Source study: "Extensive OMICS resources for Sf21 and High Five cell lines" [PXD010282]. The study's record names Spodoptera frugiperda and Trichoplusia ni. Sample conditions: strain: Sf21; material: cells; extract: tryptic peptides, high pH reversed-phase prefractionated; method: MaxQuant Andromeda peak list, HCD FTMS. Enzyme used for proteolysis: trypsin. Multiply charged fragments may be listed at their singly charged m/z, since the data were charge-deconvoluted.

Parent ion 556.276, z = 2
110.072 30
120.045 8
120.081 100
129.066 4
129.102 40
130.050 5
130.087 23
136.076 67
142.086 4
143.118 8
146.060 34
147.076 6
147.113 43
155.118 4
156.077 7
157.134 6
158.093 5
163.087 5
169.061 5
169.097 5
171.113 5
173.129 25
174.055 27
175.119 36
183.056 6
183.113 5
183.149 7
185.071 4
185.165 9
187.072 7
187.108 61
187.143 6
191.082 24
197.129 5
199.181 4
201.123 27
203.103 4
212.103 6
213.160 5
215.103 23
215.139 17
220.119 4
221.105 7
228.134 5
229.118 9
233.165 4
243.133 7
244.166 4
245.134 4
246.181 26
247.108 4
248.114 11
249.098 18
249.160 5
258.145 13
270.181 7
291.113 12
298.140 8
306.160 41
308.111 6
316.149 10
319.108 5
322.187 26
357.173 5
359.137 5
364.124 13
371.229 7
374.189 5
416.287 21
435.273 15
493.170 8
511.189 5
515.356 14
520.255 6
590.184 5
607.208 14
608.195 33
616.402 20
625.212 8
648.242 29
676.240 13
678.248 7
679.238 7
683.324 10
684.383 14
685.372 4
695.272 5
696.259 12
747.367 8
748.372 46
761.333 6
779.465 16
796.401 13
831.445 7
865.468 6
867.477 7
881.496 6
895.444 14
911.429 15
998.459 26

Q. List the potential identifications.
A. ISDLYVDMR
Certainty: very high
Other possibilities: none found

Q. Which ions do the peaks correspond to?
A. {"175.119": "y1", "306.160": "y2", "520.255": "y4", "683.324": "y5", "796.401": "y6", "911.429": "y7", "998.459": "y8", "201.123": "b2", "316.149": "b3", "158.093": "y1-NH3", "183.113": "b2-H2O", "298.140": "b3-H2O", "173.129": "a2", "136.076": "imm(Y)"}

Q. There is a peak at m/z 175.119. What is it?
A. m/z 175.119 is labelled y1, which refers to the last residue (R), charge 1+.

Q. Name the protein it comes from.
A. Spectrin beta chain, non-erythrocytic 2 (LOC118267743, A0A9R0DMT1, Spodoptera frugiperda), residues 71 to 79; number of other genes with the same peptide: 1.

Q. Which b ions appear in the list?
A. b2 and b3.

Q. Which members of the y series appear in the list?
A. y1, y2, y4, y5, y6, y7 and y8.